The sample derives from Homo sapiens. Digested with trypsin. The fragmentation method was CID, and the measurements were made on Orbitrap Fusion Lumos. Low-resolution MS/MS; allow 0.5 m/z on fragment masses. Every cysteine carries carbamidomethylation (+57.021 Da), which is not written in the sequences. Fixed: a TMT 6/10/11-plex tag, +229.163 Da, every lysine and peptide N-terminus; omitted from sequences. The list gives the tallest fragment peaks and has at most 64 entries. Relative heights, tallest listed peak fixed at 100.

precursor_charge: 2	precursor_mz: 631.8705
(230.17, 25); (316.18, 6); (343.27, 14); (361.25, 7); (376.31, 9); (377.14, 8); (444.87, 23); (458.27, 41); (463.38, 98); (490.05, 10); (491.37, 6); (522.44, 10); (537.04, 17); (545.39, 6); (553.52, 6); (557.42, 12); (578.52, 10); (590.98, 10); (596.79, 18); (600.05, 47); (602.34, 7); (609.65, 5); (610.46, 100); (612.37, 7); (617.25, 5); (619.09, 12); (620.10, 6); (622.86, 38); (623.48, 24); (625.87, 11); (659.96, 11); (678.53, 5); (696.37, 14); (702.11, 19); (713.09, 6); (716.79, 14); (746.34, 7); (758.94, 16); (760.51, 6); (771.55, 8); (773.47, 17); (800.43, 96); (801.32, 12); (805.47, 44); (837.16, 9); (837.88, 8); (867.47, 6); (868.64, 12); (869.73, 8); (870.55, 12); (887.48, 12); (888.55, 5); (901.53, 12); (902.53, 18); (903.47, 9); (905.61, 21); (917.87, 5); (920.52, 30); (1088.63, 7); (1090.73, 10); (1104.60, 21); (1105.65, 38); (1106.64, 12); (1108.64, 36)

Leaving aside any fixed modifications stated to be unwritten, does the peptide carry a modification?
No.

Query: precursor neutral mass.
In daltons, 1261.726, from (m/z − 1.00728) × 2.

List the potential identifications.
LDLNDSK, fairly confident, 90%

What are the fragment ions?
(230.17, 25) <none>; (316.18, 6) <none>; (343.27, 14) <b1+>; (361.25, 7) <none>; (376.31, 9) <y1+>; (377.14, 8) <none>; (444.87, 23) <none>; (458.27, 41) <b2+>; (463.38, 98) <y2+>; (490.05, 10) <none>; (491.37, 6) <none>; (522.44, 10) <none>; (537.04, 17) <none>; (545.39, 6) <none>; (553.52, 6) <none>; (557.42, 12) <none>; (578.52, 10) <none>; (590.98, 10) <none>; (596.79, 18) <none>; (600.05, 47) <none>; (602.34, 7) <none>; (609.65, 5) <none>; (610.46, 100) <none>; (612.37, 7) <none>; (617.25, 5) <none>; (619.09, 12) <none>; (620.10, 6) <none>; (622.86, 38) <precursor-H2O++>; (623.48, 24) <none>; (625.87, 11) <none>; (659.96, 11) <none>; (678.53, 5) <none>; (696.37, 14) <none>; (702.11, 19) <none>; (713.09, 6) <none>; (716.79, 14) <none>; (746.34, 7) <none>; (758.94, 16) <none>; (760.51, 6) <none>; (771.55, 8) <none>; (773.47, 17) <none>; (800.43, 96) <b5+>; (801.32, 12) <b5+ isotope>; (805.47, 44) <y5+>; (837.16, 9) <none>; (837.88, 8) <none>; (867.47, 6) <none>; (868.64, 12) <none>; (869.73, 8) <none>; (870.55, 12) <b6-NH3+>; (887.48, 12) <b6+>; (888.55, 5) <b6+ isotope>; (901.53, 12) <none>; (902.53, 18) <y6-H2O+>; (903.47, 9) <none>; (905.61, 21) <none>; (917.87, 5) <none>; (920.52, 30) <y6+>; (1088.63, 7) <none>; (1090.73, 10) <none>; (1104.60, 21) <none>; (1105.65, 38) <none>; (1106.64, 12) <none>; (1108.64, 36) <none>